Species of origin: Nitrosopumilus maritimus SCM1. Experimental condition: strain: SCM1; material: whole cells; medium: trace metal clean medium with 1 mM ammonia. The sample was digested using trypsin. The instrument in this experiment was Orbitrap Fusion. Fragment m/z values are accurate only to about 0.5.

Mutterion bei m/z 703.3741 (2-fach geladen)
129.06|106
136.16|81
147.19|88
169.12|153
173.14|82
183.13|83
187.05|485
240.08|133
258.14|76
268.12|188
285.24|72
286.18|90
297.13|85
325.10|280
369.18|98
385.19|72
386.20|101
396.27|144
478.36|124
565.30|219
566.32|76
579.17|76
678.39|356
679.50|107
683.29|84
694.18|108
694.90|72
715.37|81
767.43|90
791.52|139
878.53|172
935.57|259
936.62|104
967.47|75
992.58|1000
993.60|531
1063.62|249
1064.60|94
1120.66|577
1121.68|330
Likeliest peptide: EGVGAGGSIISSMLK
How sure: confident, 99%
Mods: none | Formula: C59H104N16O21S | Precursor error: +3.8 ppm | Share of listed intensity explained: 82% | Bond coverage: 11 of 14 | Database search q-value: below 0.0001 | Protein: UPF0284 protein Nmar_0322 (Nmar_0322, A9A434) | Protein's organism: Nitrosopumilus maritimus | Residues the ladder does not order: E1-G2, S12-L14
Identified fragments:
y(1) 147.19
y(4) 478.36
y(5) 565.30
y(6) 678.39
y(7) 791.52
y(8) 878.53
y(9) 935.57
y(10) 992.58
y(11) 1063.62
y(12) 1120.66
b(2) 187.05
b(3) 286.18
y(1)-H2O 129.06
b(2)-H2O 169.12
b(3)-H2O 268.12
b(4)-H2O 325.10
a(3) 258.14
a(5) 386.20
b(5)-H2O or y(7)++ 396.27
y(5) 13C 566.32
y(6) 13C 679.50
y(9) 13C 936.62
y(10) 13C 993.60
y(11) 13C 1064.60
y(12) 13C 1121.68